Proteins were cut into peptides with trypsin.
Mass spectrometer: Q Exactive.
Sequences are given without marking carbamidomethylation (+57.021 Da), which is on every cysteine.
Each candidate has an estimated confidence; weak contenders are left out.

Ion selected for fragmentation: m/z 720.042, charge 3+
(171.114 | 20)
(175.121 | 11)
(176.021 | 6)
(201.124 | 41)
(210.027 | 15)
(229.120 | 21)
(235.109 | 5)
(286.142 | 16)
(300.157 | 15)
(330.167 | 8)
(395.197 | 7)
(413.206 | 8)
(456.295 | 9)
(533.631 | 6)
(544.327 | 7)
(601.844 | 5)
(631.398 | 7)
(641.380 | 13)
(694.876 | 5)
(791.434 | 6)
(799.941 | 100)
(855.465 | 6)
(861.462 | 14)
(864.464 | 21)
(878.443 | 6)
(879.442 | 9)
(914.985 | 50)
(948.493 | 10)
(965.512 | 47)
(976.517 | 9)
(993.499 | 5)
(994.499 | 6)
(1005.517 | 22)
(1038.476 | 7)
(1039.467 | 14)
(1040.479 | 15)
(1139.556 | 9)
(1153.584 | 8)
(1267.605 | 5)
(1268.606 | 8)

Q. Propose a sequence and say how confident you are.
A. DLTTEPLGEDRDGKPVFLR
Conf.: very high, 99%

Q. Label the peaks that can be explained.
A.
- 171.114: int. LG
- 175.121: y1
- 201.124: a2
- 229.120: b2
- 300.157: int. LGE
- 330.167: b3
- 413.206: b4-H2O
- 544.327: y9 2+
- 601.844: y10 2+
- 631.398: y5
- 694.876: y12 2+
- 791.434: y14-NH3 2+
- 799.941: y14 2+
- 855.465: y15-H2O 2+
- 864.464: y15 2+
- 914.985: y16 2+
- 965.512: y17 2+